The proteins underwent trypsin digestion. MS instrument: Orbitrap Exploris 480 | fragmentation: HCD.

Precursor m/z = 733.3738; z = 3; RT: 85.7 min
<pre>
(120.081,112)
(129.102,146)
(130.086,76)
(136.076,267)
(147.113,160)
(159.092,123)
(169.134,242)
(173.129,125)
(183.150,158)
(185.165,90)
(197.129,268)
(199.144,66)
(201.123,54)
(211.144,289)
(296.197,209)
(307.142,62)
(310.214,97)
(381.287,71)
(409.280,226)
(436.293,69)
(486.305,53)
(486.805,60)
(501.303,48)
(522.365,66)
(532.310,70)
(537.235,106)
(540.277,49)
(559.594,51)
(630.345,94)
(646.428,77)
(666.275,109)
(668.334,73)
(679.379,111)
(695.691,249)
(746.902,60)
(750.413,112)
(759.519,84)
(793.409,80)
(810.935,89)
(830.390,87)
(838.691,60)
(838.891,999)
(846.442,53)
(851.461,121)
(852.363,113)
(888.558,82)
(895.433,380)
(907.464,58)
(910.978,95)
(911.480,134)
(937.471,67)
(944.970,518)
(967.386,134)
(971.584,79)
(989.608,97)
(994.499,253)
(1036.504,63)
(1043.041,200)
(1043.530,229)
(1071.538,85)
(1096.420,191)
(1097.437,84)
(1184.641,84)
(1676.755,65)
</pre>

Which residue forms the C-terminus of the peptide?
Lysine, symbol K.

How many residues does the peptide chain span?
Length: 18 residues.

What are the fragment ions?
y1: 147.113
y2: 307.142
y4: 537.235
y5: 666.275
y6: 852.363
y7: 967.386
y8: 1096.420
b4: 436.293
b6: 646.428
b7: 759.519
b8: 888.558
b9: 989.608
y1-H2O: 129.102
y1-NH3: 130.086
b9-H2O: 971.584
b9-H2O++: 486.305
b16-H2O++: 937.471
immonium W: 159.092
b9-H2O++ 13C: 486.805

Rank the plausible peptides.
KPPIPLLETLEDWETEC[Carbamidomethyl]K, probability 0.99

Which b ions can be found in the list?
b4, b6, b7, b8 and b9.

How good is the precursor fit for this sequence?
The error is +0.9 ppm relative to the theoretical m/z of 733.3732.

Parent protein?
Myotubularin-related protein 11 (Mtmr11, Q3V1L6), residues 195 to 212.

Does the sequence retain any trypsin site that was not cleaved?
It has none.